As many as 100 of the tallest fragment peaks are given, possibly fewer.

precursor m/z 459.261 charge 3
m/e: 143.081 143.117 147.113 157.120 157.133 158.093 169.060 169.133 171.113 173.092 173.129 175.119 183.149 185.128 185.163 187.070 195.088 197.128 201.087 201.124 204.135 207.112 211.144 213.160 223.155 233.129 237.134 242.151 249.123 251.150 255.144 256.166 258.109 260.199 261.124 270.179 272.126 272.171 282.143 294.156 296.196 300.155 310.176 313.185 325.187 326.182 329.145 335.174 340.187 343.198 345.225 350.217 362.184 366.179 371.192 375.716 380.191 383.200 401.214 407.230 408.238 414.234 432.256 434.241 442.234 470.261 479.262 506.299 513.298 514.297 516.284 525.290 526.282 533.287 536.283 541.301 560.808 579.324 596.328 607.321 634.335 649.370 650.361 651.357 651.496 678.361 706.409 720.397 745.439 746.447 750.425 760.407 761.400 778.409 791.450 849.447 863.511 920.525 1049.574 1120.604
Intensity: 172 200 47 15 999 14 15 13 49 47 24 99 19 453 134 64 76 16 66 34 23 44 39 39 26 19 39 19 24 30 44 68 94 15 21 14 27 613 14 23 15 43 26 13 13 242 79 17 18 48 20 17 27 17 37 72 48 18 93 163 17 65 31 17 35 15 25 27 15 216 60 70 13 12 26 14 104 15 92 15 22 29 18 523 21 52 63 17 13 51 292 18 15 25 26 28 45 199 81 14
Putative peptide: ALAAEGLVHIEPR - 99%
Mods: none
Chemical formula: C61H102N18O18
Calculated monoisotopic mass: 1374.7619 Da
Share of listed intensity explained: 79%
Protein's organism: Cupriavidus metallidurans
Peak assignments: int AA 143.081, int GL-CO 143.117, a2 157.133, y1-NH3 158.093, int EG-H2O 169.060, int GL 171.113, int AE-CO 173.092, y1 175.119, b2 185.128, int LV-CO 185.163, int EG 187.070, int AE 201.087, int LV 213.160, int HI-CO 223.155, int VH 237.134, int HI 251.150, y2-NH3 255.144, b3 256.166, int AEG 258.109, int GLV 270.179, y2 272.171, int EGL-H2O 282.143, int EGL 300.155, y5²⁺ 326.182, int AAEG 329.145, int IEP 340.187, int LVH 350.217, int HIE-H2O 362.184, int AEGL 371.192, y6²⁺ 375.716, int HIE 380.191, y3-H2O 383.200, y3 401.214, y7²⁺ 432.256, int VHIE 479.262, y4 514.297, y9-H2O²⁺ 516.284, y9²⁺ 525.290, y10²⁺ 560.808, y11²⁺ 596.328, y5-NH3 634.335, y5 651.357, y6 750.425, y7 863.511, y8 920.525, y9 1049.574, y10 1120.604

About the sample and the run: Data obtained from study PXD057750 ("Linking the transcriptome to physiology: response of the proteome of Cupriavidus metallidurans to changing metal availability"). The sample comes from Cupriavidus metallidurans CH34. Recorded for this sample: medium: Tris-buffered mineral salt medium with sodium gluconate. The protein sample was treated with trypsin for digestion. Instrument = Orbitrap Exploris 480; fragmentation = HCD.